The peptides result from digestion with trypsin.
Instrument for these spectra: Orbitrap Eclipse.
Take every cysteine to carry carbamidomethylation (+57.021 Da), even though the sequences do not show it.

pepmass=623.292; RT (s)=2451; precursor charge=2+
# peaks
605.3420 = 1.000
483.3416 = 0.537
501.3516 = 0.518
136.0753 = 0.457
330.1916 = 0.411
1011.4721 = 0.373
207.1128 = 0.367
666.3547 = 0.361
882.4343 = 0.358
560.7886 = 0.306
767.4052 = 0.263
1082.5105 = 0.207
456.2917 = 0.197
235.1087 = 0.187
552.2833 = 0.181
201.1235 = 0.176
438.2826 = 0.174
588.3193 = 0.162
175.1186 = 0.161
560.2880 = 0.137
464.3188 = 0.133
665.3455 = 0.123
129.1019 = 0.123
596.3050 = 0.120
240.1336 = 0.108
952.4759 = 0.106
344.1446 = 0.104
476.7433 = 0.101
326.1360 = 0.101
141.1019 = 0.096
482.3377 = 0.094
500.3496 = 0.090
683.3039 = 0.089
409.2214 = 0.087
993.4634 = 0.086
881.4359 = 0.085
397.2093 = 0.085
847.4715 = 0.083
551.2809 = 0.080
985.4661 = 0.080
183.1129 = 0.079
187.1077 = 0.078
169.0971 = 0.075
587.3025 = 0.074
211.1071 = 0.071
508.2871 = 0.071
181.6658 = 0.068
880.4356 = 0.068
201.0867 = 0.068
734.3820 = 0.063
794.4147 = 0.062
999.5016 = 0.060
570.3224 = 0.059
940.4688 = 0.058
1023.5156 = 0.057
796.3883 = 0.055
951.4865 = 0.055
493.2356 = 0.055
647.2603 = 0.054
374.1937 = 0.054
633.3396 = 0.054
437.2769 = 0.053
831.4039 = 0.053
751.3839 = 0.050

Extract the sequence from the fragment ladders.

Taking the precursor at m/z 623.292 with its charge of 2+, we get a neutral mass of 1244.569 Da.

y-ion series, C-terminus onward, starting at 19.018 (water plus a proton):
y1 175.1186: +156.1008 = R
y3 409.2214: +234.1028 = a gap (could be A + Y, or F + S, or H + P, in either order)
y4 508.2871: +99.0657 = V
y6 666.3547: +158.0676 = a gap (could be A + S, or G + T, in either order)
y7 767.4052: +101.0505 = T
y8 882.4343: +115.0291 = D
y9 1011.4721: +129.0378 = E
y10 1082.5105: +71.0384 = A
Going from the last y ion to the whole peptide (MH+): 163.07 = Y

Result: YAEDT[gap 158.0676]V[gap 234.1028]R, incomplete where a mass is shown.

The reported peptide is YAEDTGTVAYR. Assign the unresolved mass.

158.0676 Da is GT, whose residues add up to 158.069.
234.1028 Da is AY, whose residues add up to 234.100.
Total: 1244.567 Da calculated, 1244.569 Da from the precursor.

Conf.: firm, 99%
Fragment matches: 136.0753 imm Y; 1011.4721 y9; 207.1128 a2; 666.3547 y6; 882.4343 y8; 767.4052 y7; 1082.5105 y10; 235.1087 b2; 175.1186 y1; 409.2214 y3; 993.4634 y9-18; 508.2871 y4